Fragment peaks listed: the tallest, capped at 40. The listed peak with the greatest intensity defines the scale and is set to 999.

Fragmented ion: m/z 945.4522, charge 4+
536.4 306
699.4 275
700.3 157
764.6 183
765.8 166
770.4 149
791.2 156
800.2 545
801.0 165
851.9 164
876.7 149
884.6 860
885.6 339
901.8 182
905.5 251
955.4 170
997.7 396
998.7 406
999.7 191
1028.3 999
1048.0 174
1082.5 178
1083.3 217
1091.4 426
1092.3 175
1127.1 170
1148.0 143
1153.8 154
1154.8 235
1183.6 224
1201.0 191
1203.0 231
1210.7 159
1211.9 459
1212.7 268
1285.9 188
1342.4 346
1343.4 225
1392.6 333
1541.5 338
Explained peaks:
m/z 536.4: y4+
m/z 699.4: y5+ +Y
m/z 770.4: y6+ +A
m/z 884.6: y7+ +N
m/z 997.7: y8+ +L
m/z 1153.8: y10+ +GV
m/z 1210.7: y11+ +G
m/z 1091.4: y21++
m/z 1127.1: y22++ +A
m/z 764.6: b14++
m/z 800.2: b15++ +A
m/z 1083.3: b21++
m/z 1148.0: b22++ +E
m/z 1211.9: b24++ +AG
m/z 1342.4: b27++ +FGG
m/z 700.3: y5+ iso1
m/z 885.6: y7+ iso1
Top candidate: AGKNPGDEGYIDYFAPIVADAEAGFGGVLNAYELM(ox)K
Chance of being right: 90%
Could also be: none
Modifications: oxidation on M35; Chemical formula: C171H252N40O55S; Monoisotopic mass: 3777.7872 Da; Precursor error: -2.0 ppm; Share of listed intensity explained: 48%; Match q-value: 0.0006

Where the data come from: Enzyme: trypsin. Fragments were measured at unit resolution, so match them within 0.5 m/z.